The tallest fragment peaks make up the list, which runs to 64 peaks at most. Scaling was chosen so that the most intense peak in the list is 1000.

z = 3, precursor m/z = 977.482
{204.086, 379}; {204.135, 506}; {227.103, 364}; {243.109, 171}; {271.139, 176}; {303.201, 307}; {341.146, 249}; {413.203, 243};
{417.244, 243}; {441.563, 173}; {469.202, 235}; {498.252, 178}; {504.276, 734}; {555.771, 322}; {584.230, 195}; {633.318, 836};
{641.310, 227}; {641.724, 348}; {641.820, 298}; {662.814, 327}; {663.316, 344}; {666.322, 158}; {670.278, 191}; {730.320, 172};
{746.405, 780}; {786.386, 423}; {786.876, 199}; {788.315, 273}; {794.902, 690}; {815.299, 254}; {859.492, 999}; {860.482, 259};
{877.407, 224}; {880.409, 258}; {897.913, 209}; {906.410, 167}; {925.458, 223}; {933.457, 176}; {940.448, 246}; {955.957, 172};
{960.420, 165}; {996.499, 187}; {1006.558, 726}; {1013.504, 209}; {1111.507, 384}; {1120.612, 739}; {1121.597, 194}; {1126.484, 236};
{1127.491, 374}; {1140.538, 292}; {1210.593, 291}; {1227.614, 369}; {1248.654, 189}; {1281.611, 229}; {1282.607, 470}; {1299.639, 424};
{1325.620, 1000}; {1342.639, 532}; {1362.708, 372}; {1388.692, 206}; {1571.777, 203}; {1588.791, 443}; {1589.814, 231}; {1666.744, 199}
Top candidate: QAALK[+43.0058]SHYADVDPENQNFLLESNVGK
ID confidence: 0.90
Could also be: none
Mods: carbamylation on K5
Elemental formula: C127H196N36O44
Matched intensity: 66%
Bond coverage: 15 of 25
From protein: Sodium-coupled neutral amino acid symporter 2 (SLC38A2, A0A8C0TBV2)
Protein positions: 81-106
Neutral mass: 2929.424 Da
Residues the ladder does not order: Q1-A3, L4-A9, D10-V11, P13-E14, G25-K26
Matched peaks:
204.135  y(2)
227.103  internal PE
243.109  internal NQ
271.139  b(3)
303.201  y(3)
341.146  internal PEN
417.244  y(4)
469.202  internal PENQ
498.252  b(9)-H2O++
504.276  y(5)
555.771  b(10)-H2O++
633.318  y(6)
662.814  b(12)-H2O++
663.316  b(12)-NH3++
730.320  internal PENQNF
746.405  y(7)
786.386  y(14)-NH3++
794.902  y(14)++
859.492  y(8)
925.458  b(8)-NH3
996.499  b(9)-NH3
1006.558  y(9)
1013.504  b(9)
1111.507  b(10)-NH3
1120.612  y(10)
1140.538  b(20)-H2O++
1210.593  b(11)-NH3
1227.614  b(11)
1248.654  y(11)
1325.620  b(12)-NH3
1342.639  b(12)
1362.708  y(12)
1571.777  y(14)-NH3
1588.791  y(14)

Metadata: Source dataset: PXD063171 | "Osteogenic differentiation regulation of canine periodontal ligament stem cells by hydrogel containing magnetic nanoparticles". The sample originates from Canis lupus lupus. Proteins extracted in urea/TEAB with protease inhibitor (EasyPep kit), reduced with TCEP, alkylated with iodoacetamide, digested 3 h, cleaned up, dried and resuspended in 0.1% formic acid; analysed on a Q Exactive. Protease: trypsin. The instrument was Q Exactive.